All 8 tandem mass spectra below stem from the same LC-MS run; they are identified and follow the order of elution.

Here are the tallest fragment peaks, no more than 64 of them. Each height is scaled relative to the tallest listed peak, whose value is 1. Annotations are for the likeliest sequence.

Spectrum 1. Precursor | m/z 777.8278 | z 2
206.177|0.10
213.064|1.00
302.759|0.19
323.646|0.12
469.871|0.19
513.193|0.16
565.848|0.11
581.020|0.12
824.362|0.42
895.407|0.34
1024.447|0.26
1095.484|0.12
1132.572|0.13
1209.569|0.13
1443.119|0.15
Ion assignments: 824.362 (y8); 895.407 (y9); 1024.447 (y10); 1095.484 (y11); 513.193 (b5-18)
Top hit: EESNAEASTSDASTR
Certainty: 90%
Species: Chlamydomonas reinhardtii

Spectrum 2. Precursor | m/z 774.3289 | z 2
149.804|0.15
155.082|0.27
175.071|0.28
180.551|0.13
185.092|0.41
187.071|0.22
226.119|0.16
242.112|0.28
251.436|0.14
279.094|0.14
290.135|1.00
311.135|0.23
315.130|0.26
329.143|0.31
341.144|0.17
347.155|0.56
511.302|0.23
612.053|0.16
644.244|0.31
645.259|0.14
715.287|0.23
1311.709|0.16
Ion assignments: 290.135 (y3); 347.155 (y4); 187.071 (b2); 315.130 (b3); 175.071 (y2-18); 329.143 (y4-18); 155.082 (int(GP)); 185.092 (int(PS)); 226.119 (int(QP)); 242.112 (int(GPS)); 341.144 (int(DQP))
Top hit: ADQPDSSAADATAGPSS
Certainty: 90%
Species: Chlamydomonas reinhardtii

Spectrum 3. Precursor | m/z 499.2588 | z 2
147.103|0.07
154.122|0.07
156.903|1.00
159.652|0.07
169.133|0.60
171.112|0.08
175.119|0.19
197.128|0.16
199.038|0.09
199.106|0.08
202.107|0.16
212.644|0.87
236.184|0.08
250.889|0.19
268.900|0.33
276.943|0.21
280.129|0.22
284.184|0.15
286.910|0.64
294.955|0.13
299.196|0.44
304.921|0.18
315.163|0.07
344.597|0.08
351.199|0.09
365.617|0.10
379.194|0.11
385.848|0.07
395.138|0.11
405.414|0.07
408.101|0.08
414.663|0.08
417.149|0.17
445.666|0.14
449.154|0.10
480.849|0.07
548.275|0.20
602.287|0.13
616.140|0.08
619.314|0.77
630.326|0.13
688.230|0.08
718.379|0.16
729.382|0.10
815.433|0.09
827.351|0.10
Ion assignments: 175.119 (y1); 548.275 (y5); 619.314 (y6); 718.379 (y7); 815.433 (y8); 280.129 (b3); 379.194 (b4); 602.287 (y6-17); 351.199 (a4)
Top hit: (pyro)-QAPVANTGTR
Certainty: 99%
Species: Chlamydomonas reinhardtii

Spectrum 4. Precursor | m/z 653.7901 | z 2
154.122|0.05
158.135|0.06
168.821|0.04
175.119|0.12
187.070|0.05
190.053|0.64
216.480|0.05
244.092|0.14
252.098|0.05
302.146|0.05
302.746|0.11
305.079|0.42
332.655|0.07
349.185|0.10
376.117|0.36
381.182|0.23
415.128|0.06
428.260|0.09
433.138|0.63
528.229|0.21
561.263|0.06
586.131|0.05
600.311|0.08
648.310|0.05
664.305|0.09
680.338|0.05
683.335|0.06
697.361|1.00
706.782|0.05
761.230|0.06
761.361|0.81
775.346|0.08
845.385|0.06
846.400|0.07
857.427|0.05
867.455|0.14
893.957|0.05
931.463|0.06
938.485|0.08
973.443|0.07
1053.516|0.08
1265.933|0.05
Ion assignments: 175.119 (y1); 664.305 (y6); 332.655 (y6^2); 761.361 (y7); 381.182 (y7^2); 931.463 (y9); 190.053 (b1); 305.079 (b2); 376.117 (b3); 433.138 (b4); 600.311 (y6-64); 697.361 (y7-64); 349.185 (y7-64^2); 415.128 (b4-18); 187.070 (int(DA)); 244.092 (int(DAG))
Top hit: (ac)-M(ox)DAGLPPASSM(ox)R
Certainty: 99%
Species: Chlamydomonas reinhardtii

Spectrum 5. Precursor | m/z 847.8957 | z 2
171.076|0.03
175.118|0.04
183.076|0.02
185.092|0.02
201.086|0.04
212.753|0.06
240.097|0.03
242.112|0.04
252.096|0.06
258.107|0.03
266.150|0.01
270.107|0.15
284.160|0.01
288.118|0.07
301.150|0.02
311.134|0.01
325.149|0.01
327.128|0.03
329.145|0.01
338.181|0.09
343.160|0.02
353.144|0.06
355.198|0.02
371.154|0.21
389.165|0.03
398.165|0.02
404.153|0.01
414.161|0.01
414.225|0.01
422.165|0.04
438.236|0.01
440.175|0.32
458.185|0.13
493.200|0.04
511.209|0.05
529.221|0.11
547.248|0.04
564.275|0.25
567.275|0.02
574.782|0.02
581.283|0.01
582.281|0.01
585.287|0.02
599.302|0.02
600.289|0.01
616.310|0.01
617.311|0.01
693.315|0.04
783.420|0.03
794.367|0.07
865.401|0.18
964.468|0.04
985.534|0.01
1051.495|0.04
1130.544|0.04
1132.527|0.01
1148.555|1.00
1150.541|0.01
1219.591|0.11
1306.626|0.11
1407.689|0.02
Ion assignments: 175.118 (y1); 338.181 (y2); 564.275 (y4); 693.315 (y5); 794.367 (y6); 865.401 (y7); 964.468 (y8); 1051.495 (y9); 1148.555 (y10); 574.782 (y10^2); 1219.591 (y11); 1306.626 (y12); 201.086 (b2); 288.118 (b3); 389.165 (b4); 547.248 (y4-17); 1130.544 (y10-18); 183.076 (b2-18); 270.107 (b3-18); 371.154 (b4-18); 458.185 (b5-18); 529.221 (b6-18); 185.092 (int(PS)); 266.150 (int(PSV-18)); 284.160 (int(PSV)); 343.160 (int(SAPS)); 355.198 (int(APSV)); 585.287 (int(PSVATE))
Top hit: (ac)-ASSTSAPSVATEPEYR
Certainty: 99%
Species: Chlamydomonas reinhardtii

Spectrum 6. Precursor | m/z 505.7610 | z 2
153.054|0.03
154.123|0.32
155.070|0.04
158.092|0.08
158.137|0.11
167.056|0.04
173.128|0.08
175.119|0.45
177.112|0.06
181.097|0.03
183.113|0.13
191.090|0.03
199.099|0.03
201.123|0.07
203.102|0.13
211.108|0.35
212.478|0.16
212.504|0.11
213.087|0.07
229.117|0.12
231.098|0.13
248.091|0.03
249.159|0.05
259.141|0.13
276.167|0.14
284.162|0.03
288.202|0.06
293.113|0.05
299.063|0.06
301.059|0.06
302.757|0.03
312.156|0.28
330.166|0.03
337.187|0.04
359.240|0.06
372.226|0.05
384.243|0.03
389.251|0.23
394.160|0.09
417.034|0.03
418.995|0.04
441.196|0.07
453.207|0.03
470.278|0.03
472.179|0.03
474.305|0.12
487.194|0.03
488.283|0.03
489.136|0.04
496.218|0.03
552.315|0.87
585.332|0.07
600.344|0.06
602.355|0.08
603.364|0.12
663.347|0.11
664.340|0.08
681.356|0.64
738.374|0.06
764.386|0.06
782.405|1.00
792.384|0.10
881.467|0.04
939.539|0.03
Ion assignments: 175.119 (y1); 276.167 (y2); 389.251 (y3); 552.315 (y4); 681.356 (y5); 782.405 (y6); 881.467 (y7); 229.117 (b2); 330.166 (b3); 158.092 (y1-17); 259.141 (y2-17); 372.226 (y3-17); 663.347 (y5-18); 211.108 (b2-18); 312.156 (b3-18); 441.196 (b4-18); 201.123 (a2); 203.102 (int(TE-28)); 213.087 (int(TE-18)); 231.098 (int(TE)); 293.113 (int(EY)); 394.160 (int(TEY))
Top hit: (ac)-SVTEYITR
Certainty: 99%
Species: Chlamydomonas reinhardtii

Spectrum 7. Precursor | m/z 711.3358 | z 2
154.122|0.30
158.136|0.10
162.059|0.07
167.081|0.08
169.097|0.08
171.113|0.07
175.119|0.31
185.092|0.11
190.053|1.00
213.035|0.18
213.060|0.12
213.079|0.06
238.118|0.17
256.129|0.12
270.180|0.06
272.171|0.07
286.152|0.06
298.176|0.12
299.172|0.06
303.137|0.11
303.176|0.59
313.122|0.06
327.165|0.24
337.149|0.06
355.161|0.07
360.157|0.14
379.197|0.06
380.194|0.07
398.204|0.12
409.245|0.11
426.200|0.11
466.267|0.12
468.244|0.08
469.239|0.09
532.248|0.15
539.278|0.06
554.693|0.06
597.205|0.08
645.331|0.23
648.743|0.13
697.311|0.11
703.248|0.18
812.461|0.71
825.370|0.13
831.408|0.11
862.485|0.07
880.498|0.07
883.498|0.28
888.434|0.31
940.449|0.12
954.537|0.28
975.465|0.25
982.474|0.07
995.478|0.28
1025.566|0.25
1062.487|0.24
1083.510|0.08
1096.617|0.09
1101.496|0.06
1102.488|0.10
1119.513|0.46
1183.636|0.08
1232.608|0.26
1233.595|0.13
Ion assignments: 175.119 (y1); 303.176 (y2); 532.248 (y4); 645.331 (y5); 831.408 (y6); 888.434 (y7); 975.465 (y8); 1062.487 (y9); 1119.513 (y10); 1232.608 (y11); 190.053 (b1); 303.137 (b2); 360.157 (b3); 286.152 (y2-17); 1101.496 (y10-18); 1102.488 (y10-17); 940.449 (b9-64); 162.059 (a1); 171.113 (int(IG))
Top hit: (ac)-M(ox)IGSSGWLNDQR
Certainty: 90%
Species: Chlamydomonas reinhardtii

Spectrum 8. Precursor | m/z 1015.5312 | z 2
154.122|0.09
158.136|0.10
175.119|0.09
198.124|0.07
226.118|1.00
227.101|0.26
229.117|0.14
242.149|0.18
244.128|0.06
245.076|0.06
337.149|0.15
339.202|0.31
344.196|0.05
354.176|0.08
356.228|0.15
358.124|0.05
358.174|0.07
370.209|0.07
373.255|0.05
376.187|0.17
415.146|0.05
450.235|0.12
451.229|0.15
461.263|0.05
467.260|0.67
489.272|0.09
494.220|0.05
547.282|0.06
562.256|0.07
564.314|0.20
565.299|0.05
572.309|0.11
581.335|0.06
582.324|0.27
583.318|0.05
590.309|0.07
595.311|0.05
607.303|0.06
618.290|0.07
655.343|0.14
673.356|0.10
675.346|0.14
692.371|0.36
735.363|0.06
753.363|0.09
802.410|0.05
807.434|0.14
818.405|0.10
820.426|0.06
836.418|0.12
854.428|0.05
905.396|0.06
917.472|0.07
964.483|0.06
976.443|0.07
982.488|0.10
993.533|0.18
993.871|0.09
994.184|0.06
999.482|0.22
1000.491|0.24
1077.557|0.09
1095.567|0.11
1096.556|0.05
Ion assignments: 244.128 (y2); 582.324 (y5); 807.434 (y7); 229.117 (b2); 376.187 (b3); 489.272 (b4); 590.309 (b5); 854.428 (b7); 982.488 (b8); 1095.567 (b9); 226.118 (y2-18); 227.101 (y2-17); 339.202 (y3-18); 467.260 (y4-18); 565.299 (y5-17); 358.174 (b3-18); 572.309 (b5-18); 673.356 (b6-18); 836.418 (b7-18); 964.483 (b8-18); 1077.557 (b9-18); 354.176 (int(QPQ)); 370.209 (int(QLQ)); 451.229 (int(QPQP)); 564.314 (int(PQPQL)); 692.371 (int(PQPQLQ))
Top hit: EVFLTTYQLQPQPQLQP
Certainty: 99%
Species: Chlamydomonas reinhardtii

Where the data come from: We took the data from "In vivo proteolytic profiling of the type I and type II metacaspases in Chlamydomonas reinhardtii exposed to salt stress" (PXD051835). organism=Chlamydomonas reinhardtii. Enzyme: trypsin. The spectra come from Q Exactive HF, and fragmentation was by HCD.